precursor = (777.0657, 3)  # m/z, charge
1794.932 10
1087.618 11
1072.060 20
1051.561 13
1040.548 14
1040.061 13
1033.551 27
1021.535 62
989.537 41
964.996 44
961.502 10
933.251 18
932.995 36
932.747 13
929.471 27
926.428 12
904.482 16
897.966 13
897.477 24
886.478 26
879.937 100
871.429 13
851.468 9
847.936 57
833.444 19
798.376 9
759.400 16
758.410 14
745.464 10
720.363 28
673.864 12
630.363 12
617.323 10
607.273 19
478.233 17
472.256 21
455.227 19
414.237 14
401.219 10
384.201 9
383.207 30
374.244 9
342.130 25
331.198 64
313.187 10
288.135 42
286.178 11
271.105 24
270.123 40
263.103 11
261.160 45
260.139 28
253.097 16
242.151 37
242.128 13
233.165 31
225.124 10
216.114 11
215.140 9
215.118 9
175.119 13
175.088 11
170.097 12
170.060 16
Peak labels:
mz,ion
331.198,y3 +PSK
478.233,y4 +M[Oxidation]
607.273,y5 +E
720.363,y6 +L
833.444,y7 +I
961.502,y8 +Q
879.937,y16^2
929.471,y17^2 +V
964.996,y18^2 +A
1021.535,y19^2 +L
1072.060,y20^2 +T
288.135,b2 +WT
401.219,b3 +L
472.256,b4 +A
313.187,y3-H2O
414.237,y4-CH4SO
847.936,y16-CH4SO^2
871.429,y16-NH3^2
897.477,y17-CH4SO^2
932.995,y18-CH4SO^2
989.537,y19-CH4SO^2
1040.061,y20-CH4SO^2
270.123,b2-H2O
383.207,b3-H2O
260.139,a2
215.140,TL internal
242.151,QI internal
286.178,TLA internal
Candidates:
#1 WTLAVPGRGSDEVQILEM[Oxidation]PSK (0.99)
Elemental formula: C102H165N27O33S
Calculated monoisotopic mass: 2328.1784 Da
Error: -1.3 ppm
Cleavages seen: 11 of 20
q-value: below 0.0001
Taxon: Homo sapiens
Precursor neutral mass: 2328.175 Da

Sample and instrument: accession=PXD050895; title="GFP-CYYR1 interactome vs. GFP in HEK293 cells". This one is from Homo sapiens. Conditions of this sample: strain: HEK293; material: cell lysate; extract: GFP-Trap affinity pull-down. Protease for the digest: trypsin. Data were collected with HCD fragmentation on Q Exactive HF-X.